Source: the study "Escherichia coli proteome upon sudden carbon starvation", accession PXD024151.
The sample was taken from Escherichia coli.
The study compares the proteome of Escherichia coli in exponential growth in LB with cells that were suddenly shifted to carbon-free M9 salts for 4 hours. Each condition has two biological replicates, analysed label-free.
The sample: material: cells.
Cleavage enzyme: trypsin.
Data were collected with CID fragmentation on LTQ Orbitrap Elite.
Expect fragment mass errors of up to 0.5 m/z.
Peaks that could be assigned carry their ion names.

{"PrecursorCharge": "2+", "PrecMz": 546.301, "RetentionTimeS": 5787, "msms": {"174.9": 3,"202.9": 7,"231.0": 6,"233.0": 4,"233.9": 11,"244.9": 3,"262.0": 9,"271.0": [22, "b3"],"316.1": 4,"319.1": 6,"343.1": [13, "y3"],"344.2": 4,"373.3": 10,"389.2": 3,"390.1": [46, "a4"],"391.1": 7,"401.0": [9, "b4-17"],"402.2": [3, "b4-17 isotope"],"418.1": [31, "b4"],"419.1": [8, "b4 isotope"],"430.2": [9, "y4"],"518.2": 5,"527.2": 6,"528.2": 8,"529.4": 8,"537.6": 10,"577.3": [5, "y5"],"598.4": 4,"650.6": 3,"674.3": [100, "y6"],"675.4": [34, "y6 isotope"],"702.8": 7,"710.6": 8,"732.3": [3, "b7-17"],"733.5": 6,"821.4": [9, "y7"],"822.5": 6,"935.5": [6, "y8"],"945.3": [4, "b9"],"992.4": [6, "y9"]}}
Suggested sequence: VGNFPFSPVK
Confidence: secure, 99%
Not ruled out: -
Mods: none
Monoisotopic mass: 1090.5811 Da
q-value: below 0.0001
Taxon: Escherichia coli
Precursor neutral mass: 1090.587 Da
Residues the ladder does not order: P8-V9